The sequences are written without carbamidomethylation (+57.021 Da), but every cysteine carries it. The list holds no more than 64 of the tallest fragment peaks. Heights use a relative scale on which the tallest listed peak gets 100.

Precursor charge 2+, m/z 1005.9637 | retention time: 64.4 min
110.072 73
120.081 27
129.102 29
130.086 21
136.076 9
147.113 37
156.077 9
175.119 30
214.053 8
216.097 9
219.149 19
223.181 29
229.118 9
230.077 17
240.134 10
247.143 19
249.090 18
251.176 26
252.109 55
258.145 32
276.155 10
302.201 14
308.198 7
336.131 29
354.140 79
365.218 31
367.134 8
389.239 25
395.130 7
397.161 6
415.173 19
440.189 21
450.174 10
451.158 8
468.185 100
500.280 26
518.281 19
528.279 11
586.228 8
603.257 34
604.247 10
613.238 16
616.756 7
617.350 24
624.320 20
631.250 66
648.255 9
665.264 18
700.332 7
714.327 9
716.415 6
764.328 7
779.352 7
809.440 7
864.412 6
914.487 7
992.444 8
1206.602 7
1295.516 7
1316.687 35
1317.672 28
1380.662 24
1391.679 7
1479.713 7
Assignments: 147.113 [y1 +K], 276.155 [y2 +E], 389.239 [y3 +L], 518.281 [y4 +E], 617.350 [y5 +V], 716.415 [y6 +V], 1380.662 [y12], 354.140 [b3 +TDH], 468.185 [b4 +N], 631.250 [b5 +Y], 1295.516 [b11], 648.255 [b11²⁺], 129.102 [y1-H2O], 130.086 [y1-NH3], 258.145 [y2-H2O], 500.280 [y4-H2O], 914.487 [y8-CH4SO], 336.131 [b3-H2O], 450.174 [b4-H2O], 451.158 [b4-NH3], 613.238 [b5-H2O], 440.189 [a4], 603.257 [a5], 229.118 [int VE], 252.109 [int HN], 367.134 [int DHN], 415.173 [int HNY], 665.264 [int PTGFM[Oxidation]D], 110.072 [immonium H], 120.081 [immonium F], 136.076 [immonium Y]
Leading candidate: TDHNYPTGFM[Oxidation]DVVELEK
Estimated confidence: 99%
Modified residues: oxidation on M10
Theoretical neutral mass: 2009.9041 Da
Precursor mass error: +4.4 ppm
Cleavages seen: 9 of 16
Organism: Phaeodactylum tricornutum

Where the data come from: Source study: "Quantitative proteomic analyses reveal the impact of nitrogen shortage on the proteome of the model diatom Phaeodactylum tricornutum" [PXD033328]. Source species: Phaeodactylum tricornutum. The sample: strain: Pt1 CCMP2561; material: cells; time: 7 days. Enzyme: trypsin. Acquisition: HCD on Q Exactive HF.